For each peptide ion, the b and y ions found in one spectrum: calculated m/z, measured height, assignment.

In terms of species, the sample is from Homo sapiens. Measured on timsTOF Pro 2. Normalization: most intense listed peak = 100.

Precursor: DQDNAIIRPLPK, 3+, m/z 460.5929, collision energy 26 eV
244.093(21) b2,
244.166(37) y2,
357.250(32) y3,
362.247(34) y6++,
418.789(50) y7++,
454.302(55) y4,
454.308(17) y8++,
463.738(35) b8++,
511.329(40) y9++,
544.200(8) b5,
568.843(100) y10++,
610.404(31) y5,
632.872(53) y11++,
657.284(28) b6,
723.488(49) y6,
836.572(8) y7,
907.609(17) y8

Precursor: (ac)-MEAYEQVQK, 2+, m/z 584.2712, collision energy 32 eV
275.171(40) y2,
374.138(73) b3,
374.240(14) y3,
502.298(47) y4,
537.201(31) b4,
631.341(100) y5,
666.244(51) b5,
994.484(56) y8,
1021.430(34) b8

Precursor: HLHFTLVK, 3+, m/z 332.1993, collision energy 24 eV
246.181(75) y2,
251.150(100) b2,
268.142(75) b4++,
318.666(82) b5++,
359.265(17) y3,
388.209(100) b3,
535.278(65) b4,
636.325(61) b5

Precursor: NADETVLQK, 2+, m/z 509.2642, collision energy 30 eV
275.171(45) y2,
388.255(100) y3,
430.157(45) b4,
487.324(69) y4,
588.372(50) y5,
630.273(11) b6,
717.414(24) y6,
743.357(11) b7,
832.441(70) y7,
903.478(32) y8

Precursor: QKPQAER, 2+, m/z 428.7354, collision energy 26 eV
304.162(2) y2,
354.214(3) b3,
375.199(17) y3,
482.272(3) b4,
503.257(11) y4,
600.310(100) y5,
728.405(2) y6

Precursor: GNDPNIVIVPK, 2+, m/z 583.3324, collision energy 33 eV
244.166(65) y2,
287.099(41) b3,
343.234(82) y3,
384.151(46) b4,
456.318(64) y4,
498.194(41) b5,
555.386(100) y5,
611.278(10) b6,
668.471(42) y6,
710.347(31) b7,
782.513(90) y7,
879.566(46) y8,
922.499(10) b9,
994.593(13) y9

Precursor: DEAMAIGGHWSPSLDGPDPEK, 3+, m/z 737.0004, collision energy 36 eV
245.077(38) b2,
276.155(43) y2,
316.114(85) b3,
373.208(18) y3,
447.154(43) b4,
518.192(16) b5,
527.756(25) y10++,
585.288(17) y5,
631.276(9) b6,
642.309(38) y6,
664.312(20) y12++,
732.841(55) y13++,
757.336(18) y7,
789.863(78) y15++,
846.405(51) y16++,
870.420(43) y8,
881.923(100) y17++,
882.377(16) b9,
947.444(44) y18++,
957.452(20) y9,
982.962(33) y19++,
1054.505(48) y10,
1068.457(16) b10,
1141.537(20) y11,
1327.616(38) y12

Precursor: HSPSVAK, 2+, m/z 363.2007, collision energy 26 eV
218.150(98) y2,
225.098(100) b2,
322.151(19) b3,
404.250(43) y4,
409.183(71) b4,
501.303(19) y5,
508.251(64) b5,
579.289(48) b6,
588.335(86) y6

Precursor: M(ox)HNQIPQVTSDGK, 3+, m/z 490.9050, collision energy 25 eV
399.145(87) b3,
406.193(95) y4,
416.214(93) y8++,
433.203(84) b7++,
507.241(18) y5,
527.203(78) b4,
606.309(18) y6,
640.287(98) b5,
734.368(45) y7,
737.340(64) b6,
831.421(100) y8

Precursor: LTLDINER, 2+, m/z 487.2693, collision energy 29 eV
418.204(58) y3,
531.289(60) y4,
556.334(20) b5,
646.315(100) y5,
759.400(96) y6,
860.447(89) y7

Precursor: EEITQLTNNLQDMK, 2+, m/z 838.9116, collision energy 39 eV
259.092(100) b2,
278.153(41) y2,
372.177(41) b3,
393.180(61) y3,
473.224(65) b4,
521.239(35) y4,
601.283(83) b5,
634.323(85) y5,
714.367(55) b6,
862.409(31) y7,
963.456(54) y8,
1076.541(45) y9,
1204.599(32) y10